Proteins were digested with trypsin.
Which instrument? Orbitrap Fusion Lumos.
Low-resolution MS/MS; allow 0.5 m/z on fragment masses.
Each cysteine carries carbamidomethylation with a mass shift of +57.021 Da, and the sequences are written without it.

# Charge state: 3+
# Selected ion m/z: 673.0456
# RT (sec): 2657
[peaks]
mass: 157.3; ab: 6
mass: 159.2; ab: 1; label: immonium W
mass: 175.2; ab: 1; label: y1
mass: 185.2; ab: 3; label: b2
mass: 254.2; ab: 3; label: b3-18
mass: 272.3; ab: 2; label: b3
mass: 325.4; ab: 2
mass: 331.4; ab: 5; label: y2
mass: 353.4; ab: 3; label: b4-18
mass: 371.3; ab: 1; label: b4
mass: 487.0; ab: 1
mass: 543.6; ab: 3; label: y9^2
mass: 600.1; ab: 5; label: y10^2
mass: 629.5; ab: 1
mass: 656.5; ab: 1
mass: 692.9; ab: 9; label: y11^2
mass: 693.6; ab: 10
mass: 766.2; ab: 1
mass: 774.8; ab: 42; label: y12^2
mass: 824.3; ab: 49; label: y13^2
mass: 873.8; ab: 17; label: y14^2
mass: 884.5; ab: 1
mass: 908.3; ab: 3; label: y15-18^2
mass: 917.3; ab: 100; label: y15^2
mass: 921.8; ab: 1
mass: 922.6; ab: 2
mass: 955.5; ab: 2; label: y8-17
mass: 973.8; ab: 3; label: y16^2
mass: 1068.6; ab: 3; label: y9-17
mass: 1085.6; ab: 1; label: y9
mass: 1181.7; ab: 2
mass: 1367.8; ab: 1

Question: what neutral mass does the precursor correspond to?
Neutral mass = 3 × (m/z − 1.00728) = 2016.115 Da.

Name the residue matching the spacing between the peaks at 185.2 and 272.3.
They sit 87.1 apart, and that matches serine (S) (residue mass 87.0).

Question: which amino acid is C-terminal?
R = arginine.

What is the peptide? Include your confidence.
ALSVVYWLLANEVLDRR
Probability correct: 0.99

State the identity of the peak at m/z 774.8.
What appears at m/z 774.8 is y12^2, namely the last 12 residues (YWLLANEVLDRR), charge 2+.

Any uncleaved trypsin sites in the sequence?
The chain stayed uncut after R16, which makes 1.

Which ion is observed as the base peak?
m/z 917.3 = y15^2; the last 15 residues (SVVYWLLANEVLDRR), charge 2+.

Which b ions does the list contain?
b2, b3 and b4.